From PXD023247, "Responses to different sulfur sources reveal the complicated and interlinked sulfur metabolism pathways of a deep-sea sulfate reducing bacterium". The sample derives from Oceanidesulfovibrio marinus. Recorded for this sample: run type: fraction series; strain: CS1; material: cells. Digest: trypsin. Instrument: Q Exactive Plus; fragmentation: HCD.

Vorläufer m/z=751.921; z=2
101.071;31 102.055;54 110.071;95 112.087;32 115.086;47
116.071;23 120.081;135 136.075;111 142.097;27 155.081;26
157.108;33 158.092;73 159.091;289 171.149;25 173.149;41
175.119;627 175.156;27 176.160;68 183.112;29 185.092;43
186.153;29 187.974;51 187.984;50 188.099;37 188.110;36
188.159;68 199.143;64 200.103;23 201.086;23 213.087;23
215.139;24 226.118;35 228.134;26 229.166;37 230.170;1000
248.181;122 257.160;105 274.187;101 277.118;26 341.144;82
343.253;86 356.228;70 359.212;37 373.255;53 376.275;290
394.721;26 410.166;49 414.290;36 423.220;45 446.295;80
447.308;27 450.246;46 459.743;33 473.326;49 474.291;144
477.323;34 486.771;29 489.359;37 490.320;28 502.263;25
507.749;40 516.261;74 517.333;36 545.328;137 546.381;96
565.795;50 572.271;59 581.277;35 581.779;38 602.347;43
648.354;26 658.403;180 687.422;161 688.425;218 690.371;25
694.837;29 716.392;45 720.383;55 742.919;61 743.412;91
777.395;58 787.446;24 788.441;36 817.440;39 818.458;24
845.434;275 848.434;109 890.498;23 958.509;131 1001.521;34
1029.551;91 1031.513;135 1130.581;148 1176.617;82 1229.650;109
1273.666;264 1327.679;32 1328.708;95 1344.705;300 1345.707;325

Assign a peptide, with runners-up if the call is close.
{"[+229.1629]-PFAGNEWVVVR": "firm"}

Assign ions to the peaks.
102.055 is E immonium, 112.087 is R-NH3 immonium, 120.081 is F immonium, 157.108 is y1-H2O, 158.092 is y1-NH3, 159.091 is W immonium, 175.119 is y1, 230.170 is cleaved tag, 257.160 is y2-NH3, 274.187 is y2, 356.228 is y3-NH3, 373.255 is y3, 446.295 is a2, 474.291 is b2, 517.333 is a3, 545.328 is b3, 602.347 is b4, 658.403 is y5, 716.392 is b5, 742.919 is parent-H2O^2, 743.412 is parent-NH3^2, 787.446 is y6, 817.440 is a6, 845.434 is b6, 958.509 is y8, 1029.551 is y9, 1031.513 is b7, 1130.581 is b8, 1176.617 is y10, 1229.650 is b9, 1328.708 is b10

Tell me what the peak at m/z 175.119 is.
m/z 175.119 corresponds to y1, i.e. the last residue (R), charge 1+.

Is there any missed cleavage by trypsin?
No missed sites.

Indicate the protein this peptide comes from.
Precorrin-8X methylmutase (E8L03_10355, A0ABX6NFD0), residues 33 to 43 (shared; other genes: 1).